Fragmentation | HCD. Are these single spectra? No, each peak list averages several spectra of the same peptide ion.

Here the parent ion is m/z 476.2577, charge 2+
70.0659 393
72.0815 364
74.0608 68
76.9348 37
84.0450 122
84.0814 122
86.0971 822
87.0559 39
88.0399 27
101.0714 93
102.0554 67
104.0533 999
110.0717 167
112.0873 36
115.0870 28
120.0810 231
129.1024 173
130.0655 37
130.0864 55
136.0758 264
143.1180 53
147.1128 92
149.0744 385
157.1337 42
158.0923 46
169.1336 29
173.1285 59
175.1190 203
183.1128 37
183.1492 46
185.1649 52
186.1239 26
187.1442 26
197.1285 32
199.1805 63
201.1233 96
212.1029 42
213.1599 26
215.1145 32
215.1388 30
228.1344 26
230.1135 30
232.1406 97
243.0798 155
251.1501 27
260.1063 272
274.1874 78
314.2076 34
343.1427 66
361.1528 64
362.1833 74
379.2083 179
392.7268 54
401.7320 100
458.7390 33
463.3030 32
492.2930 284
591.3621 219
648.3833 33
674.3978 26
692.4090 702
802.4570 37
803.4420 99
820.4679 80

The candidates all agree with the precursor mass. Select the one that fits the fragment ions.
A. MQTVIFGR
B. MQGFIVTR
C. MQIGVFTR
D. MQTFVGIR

Best fit: A

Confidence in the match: almost certain, 99%
Identified fragments:
y1 175.1190
y2 232.1406
y3 379.2083
y4 492.2930
y5 591.3621
y6 692.4090
y7 820.4679
b2 260.1063
b3 361.1528
y1-NH3 158.0923
y2-NH3 215.1145
y3-NH3 362.1833
y6-H2O 674.3978
y7-H2O 802.4570
y7-NH3 803.4420
y7-H2O 2+ 401.7320
b2-NH3 243.0798
b3-H2O 343.1427
TV-CO internal 173.1285
TV-H2O internal 183.1128
VI-CO internal 185.1649
TV internal 201.1233
QT-H2O internal 212.1029
VI internal 213.1599
QT internal 230.1135
TVI internal 314.2076
imm. V 72.0815
imm. T 74.0608
imm. Q-NH3 84.0450
imm. L/I 86.0971
imm. Q 101.0714
imm. M 104.0533
imm. R-NH3 112.0873
imm. F 120.0810